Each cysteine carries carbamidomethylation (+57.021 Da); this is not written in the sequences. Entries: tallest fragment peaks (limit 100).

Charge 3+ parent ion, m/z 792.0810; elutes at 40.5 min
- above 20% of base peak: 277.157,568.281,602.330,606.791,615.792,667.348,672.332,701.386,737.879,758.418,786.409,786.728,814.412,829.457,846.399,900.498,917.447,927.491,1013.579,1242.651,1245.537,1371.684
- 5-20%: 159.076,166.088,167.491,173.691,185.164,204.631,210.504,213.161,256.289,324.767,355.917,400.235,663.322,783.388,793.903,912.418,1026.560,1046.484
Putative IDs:
- AGTVEM[Oxidation]AAVAETTLLAAGVTTAGPR | 90%
Modifications: oxidation on M6
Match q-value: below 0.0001
From protein: non-specific serine/threonine protein kinase (pknB1, A0A0D8FTE6)
Organism: Ferrimicrobium acidiphilum
Residues the ladder does not order: A1-V9, T12-L14, A22-R25
Peak labels: 400.235 y4, 602.330 y6, 701.386 y7, 758.418 y8, 786.409 precursor-NH3+++, 829.457 y9, 846.399 b9, 900.498 y10, 917.447 b10, 1013.579 y11, 1046.484 b11

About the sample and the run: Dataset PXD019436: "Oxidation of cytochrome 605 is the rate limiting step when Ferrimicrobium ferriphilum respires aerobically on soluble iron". The material is from Ferrimicrobium acidiphilum DSM 19497. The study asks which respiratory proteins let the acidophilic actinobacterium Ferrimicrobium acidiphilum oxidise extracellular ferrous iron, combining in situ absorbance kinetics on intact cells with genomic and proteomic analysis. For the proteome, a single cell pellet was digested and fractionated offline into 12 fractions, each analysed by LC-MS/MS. Experimental condition: strain: DSM 19497; material: cells. The enzyme used for digestion was trypsin. The spectra come from Orbitrap Fusion, and fragmentation was by HCD.